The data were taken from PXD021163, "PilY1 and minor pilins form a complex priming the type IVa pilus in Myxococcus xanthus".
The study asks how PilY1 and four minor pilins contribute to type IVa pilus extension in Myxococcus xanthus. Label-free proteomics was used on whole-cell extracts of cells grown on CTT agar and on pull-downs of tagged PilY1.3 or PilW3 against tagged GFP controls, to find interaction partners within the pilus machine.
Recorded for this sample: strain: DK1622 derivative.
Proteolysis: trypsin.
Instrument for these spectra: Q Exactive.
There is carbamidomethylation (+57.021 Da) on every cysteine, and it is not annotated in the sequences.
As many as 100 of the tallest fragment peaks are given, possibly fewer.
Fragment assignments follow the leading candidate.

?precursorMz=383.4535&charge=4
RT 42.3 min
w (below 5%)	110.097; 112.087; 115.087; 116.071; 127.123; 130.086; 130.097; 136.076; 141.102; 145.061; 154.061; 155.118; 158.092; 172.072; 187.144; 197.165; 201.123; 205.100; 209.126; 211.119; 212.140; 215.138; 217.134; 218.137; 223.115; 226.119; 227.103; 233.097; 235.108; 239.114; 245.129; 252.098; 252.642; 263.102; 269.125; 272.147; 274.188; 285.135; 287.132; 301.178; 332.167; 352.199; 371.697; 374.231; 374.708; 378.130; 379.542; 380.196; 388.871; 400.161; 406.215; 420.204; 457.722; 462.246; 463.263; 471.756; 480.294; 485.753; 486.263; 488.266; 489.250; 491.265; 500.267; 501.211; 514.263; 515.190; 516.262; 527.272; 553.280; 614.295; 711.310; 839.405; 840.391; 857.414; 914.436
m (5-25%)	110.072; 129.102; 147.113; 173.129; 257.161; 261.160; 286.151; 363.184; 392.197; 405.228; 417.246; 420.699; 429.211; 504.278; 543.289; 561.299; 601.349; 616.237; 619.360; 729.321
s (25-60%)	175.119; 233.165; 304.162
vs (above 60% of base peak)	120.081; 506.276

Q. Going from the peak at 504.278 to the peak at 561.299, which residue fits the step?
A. The gap equals 57.021 and corresponds to glycine (G), which has a residue mass of 57.021.

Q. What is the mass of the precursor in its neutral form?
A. 1529.785 Da, i.e. (m/z − 1.00728) × 4.

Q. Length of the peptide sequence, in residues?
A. It contains 13 residues.

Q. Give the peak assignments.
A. y1+ +R = 175.119, y2+ +E = 304.162, y3+ +L = 417.246, y3++ = 209.126, y4+ +S = 504.278, y4++ = 252.642, y5+ +G = 561.299, b4+ = 480.294, b6++ +FD = 371.697, b7+ +D = 857.414, b7++ = 429.211, b8++ +L = 485.753, b9++ +G = 514.263, y1-NH3+ = 158.092, y2-H2O+ = 286.151, y2-NH3+ = 287.132, y4-H2O+ = 486.263, y5-H2O+ = 543.289, y5-H2O++ = 272.147, b4-NH3+ = 463.263, b6-NH3++ = 363.184, b7-H2O+ = 839.405, b7-NH3+ = 840.391, b7-H2O++ = 420.204, b7-NH3++ = 420.699, GS internal = 145.061, SL-CO internal = 173.129, LT-CO internal = 187.144, SL internal = 201.123, TH-CO internal = 211.119, LT internal = 215.138, FD-CO internal = 235.108, TH internal = 239.114, FD internal = 263.102, HF internal = 285.135, LTH internal = 352.199, FDD internal = 378.130, HFD internal = 400.161, THFD internal = 501.211, HFDD internal = 515.190, imm(H) = 110.072, imm(R-NH3) = 112.087, imm(F) = 120.081

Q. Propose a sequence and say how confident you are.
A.
* KLTHFDDLGSLER (confidence 0.99)

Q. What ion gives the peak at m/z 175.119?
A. The ion at m/z 175.119 is y1+, corresponding to the last residue (R), charge 1+.